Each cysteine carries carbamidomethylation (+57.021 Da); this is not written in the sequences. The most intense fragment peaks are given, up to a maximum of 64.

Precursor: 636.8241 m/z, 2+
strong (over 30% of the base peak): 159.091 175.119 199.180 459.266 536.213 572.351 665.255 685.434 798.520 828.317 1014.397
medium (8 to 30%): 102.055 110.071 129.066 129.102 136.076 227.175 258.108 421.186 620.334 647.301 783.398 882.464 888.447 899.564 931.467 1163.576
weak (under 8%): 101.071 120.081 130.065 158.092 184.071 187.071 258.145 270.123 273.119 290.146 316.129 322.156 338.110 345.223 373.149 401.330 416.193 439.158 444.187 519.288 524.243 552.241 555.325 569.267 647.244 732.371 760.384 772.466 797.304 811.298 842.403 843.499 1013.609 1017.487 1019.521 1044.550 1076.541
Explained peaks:
y1 +R: 175.119
y2 +D: 290.146
y5 +VEE: 647.301
y6 +L: 760.384
y7 +Q: 888.447
y8 +E: 1017.487
y1-17: 158.092
y2-17: 273.119
imm(Q): 101.071
imm(E): 102.055
Top hit: AALEQLVEEDR
Conf.: 90%
PTMs: none
Monoisotopic mass: 1271.6357 Da
Cleavages seen: 6 of 10
Order taken from the database: A1-L3, V7-E9
Probable second peptide in the scan: AGEWYEDMDR [z=2] - b2 129.066, b3 258.108, y3 421.186, b4 444.187, y4 536.213, y5 665.255, y6 828.317, y7 1014.397

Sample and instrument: Derived from Schistosoma mansoni. Experimental condition: material: esophageal fragment of adult worm; time: adult, 45 days after mouse infection. The proteins underwent trypsin digestion. Analysis was carried out on Q Exactive HF.